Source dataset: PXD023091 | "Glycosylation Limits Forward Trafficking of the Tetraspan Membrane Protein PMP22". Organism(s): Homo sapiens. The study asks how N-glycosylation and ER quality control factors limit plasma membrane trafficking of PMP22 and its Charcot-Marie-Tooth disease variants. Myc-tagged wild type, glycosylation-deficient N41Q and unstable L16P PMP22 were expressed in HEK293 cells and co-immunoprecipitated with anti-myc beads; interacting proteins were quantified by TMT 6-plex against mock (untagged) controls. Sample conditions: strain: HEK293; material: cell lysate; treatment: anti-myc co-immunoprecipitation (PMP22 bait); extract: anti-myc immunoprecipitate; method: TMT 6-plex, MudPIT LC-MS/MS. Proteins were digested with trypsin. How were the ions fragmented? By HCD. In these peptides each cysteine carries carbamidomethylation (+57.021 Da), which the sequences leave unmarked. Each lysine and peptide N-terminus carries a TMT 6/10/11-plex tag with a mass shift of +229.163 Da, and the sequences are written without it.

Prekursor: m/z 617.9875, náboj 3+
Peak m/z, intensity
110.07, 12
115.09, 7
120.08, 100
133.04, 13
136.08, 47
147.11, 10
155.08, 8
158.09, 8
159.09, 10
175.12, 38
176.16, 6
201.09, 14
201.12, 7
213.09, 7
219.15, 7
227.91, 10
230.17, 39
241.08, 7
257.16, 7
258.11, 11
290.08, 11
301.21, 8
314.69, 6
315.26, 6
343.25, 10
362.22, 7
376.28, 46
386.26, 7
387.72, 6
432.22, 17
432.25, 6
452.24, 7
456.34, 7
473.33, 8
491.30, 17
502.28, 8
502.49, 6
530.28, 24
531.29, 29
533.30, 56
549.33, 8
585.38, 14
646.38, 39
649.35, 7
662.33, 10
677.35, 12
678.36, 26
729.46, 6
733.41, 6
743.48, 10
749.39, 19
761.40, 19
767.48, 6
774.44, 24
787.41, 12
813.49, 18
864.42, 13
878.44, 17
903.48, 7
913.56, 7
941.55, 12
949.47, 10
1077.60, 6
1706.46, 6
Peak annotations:
  175.12 y1 +R
  432.22 y4 +GAE
  531.29 y5 +V
  678.36 y6 +F
  749.39 y7 +A
  878.44 y8 +E
  949.47 y9 +A
  301.21 b1 +A
  432.25 b2 +M
  533.30 b3 +T
  646.38 b4 +L
  774.44 b5 +Q
  903.48 b6 +E
  158.09 y1-NH3
  201.09 int EA
  258.11 int QE
  120.08 F immonium
  230.17 tag ion
Leading candidate: AMTLQEAEAFVGAER (99%)
Chemical formula: C77[13C]4H131N20[15N]O26S | Calculated monoisotopic mass: 1850.9399 Da | Mass error: +0.4 ppm | Share of listed intensity explained: 48% | Backbone bonds with an ion: 12 of 14 | Protein: Plexin-B2 (PLXNB2, O15031) | Organism: Homo sapiens | Neutral mass: 1850.941 Da | Stretches of unproven order: G12-E14